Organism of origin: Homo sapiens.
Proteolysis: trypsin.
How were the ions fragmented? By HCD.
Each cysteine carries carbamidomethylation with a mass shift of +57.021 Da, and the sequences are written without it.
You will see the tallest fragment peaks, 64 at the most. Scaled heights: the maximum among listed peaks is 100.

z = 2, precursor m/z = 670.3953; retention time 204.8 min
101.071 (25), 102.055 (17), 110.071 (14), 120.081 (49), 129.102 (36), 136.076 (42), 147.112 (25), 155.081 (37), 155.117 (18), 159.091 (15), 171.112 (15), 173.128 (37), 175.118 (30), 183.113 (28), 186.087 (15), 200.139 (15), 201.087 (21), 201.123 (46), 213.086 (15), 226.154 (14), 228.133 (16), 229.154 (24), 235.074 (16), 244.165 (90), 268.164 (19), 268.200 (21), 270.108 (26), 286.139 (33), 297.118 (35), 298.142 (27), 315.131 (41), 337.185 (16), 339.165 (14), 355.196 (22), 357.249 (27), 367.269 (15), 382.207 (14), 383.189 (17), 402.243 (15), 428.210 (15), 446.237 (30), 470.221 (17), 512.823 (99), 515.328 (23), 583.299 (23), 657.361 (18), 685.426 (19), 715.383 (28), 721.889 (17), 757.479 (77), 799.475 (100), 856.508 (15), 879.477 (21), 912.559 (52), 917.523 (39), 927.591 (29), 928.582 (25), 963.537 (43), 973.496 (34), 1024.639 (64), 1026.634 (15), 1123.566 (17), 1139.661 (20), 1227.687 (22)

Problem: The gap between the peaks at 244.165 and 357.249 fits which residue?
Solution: The distance between the peaks is 113.084, which fits the residue mass of leucine or isoleucine (L/I), 113.084.

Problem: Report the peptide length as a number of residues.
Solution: Its length is 13 residues.

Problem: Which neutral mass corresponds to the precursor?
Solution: By the relation M = (m/z − 1.00728) × 2, M is 1338.776 Da.

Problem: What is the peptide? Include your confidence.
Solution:
1. LSDPGISITVLPK	secure

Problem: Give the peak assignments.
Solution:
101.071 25 n/a
102.055 17 n/a
110.071 14 n/a
120.081 49 n/a
129.102 36 y1-H2O
136.076 42 n/a
147.112 25 y1
155.081 37 n/a
155.117 18 n/a
159.091 15 n/a
171.112 15 n/a
173.128 37 a2
175.118 30 n/a
183.113 28 b2-H2O
186.087 15 n/a
200.139 15 n/a
201.087 21 n/a
201.123 46 b2
213.086 15 n/a
226.154 14 y2-H2O
228.133 16 n/a
229.154 24 n/a
235.074 16 n/a
244.165 90 y2
268.164 19 int PGI
268.200 21 n/a
270.108 26 int DPG
286.139 33 n/a
297.118 35 n/a
298.142 27 b3-H2O
315.131 41 n/a
337.185 16 n/a
339.165 14 n/a
355.196 22 int PGIS
357.249 27 y3
367.269 15 n/a
382.207 14 n/a
383.189 17 int DPGI
402.243 15 n/a
428.210 15 n/a
446.237 30 n/a
470.221 17 b5
512.823 99 y10++
515.328 23 n/a
583.299 23 n/a
657.361 18 n/a
685.426 19 n/a
715.383 28 n/a
721.889 17 n/a
757.479 77 y7
799.475 100 n/a
856.508 15 n/a
879.477 21 n/a
912.559 52 n/a
917.523 39 n/a
927.591 29 y9
928.582 25 n/a
963.537 43 n/a
973.496 34 n/a
1024.639 64 y10
1026.634 15 n/a
1123.566 17 n/a
1139.661 20 y11
1227.687 22 n/a

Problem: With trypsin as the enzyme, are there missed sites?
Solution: No missed sites.